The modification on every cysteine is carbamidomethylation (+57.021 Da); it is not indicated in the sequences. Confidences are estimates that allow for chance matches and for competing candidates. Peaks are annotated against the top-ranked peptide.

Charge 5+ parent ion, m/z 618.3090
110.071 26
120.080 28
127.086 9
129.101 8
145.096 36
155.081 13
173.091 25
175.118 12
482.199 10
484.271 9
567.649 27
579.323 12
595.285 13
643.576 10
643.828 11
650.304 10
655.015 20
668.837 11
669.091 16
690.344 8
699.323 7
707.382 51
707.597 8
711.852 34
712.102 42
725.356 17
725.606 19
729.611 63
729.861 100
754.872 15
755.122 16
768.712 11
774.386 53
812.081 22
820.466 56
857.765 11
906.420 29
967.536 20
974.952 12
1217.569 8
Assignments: 175.12 y1 +R, 579.32 y4 +EFK, 707.38 y5 +Q, 820.47 y6 +I, 967.54 y7 +F, 484.27 y7(2+), 567.65 y13(3+), 655.02 y15(3+) +FD, 774.39 y19(3+), 812.08 y20(3+) +L, 857.77 y21(3+) +H, 173.09 b2 +AT, 155.08 b2-H2O, 145.10 a2, 110.07 imm(H), 120.08 imm(F)
Putative peptide: ATAGDTHLGGEDFDNRLVNHFIQEFKR 90%
Chemical formula: C135H203N41O43; Calculated monoisotopic mass: 3086.4958 Da; Error: +4.1 ppm; Explained intensity: 46%; Cleavages seen: 11 of 26; Observed mass: 3086.509 Da; Residues whose order the peaks leave open: A1-T2, A3-T6, G9-D12, F13-D14, N15-H20, E24-K26

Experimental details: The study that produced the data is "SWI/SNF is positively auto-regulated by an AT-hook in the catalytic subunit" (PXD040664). In terms of species, the sample is from Saccharomyces cerevisiae. Conditions of this sample: material: purified SWI/SNF complex bound to nucleosomes; treatment: BS3 crosslinking; dose: 115 uM BS3; time: 2 h crosslinking. Peptides were produced with trypsin as the protease. Instrument: LTQ Orbitrap Elite, HCD.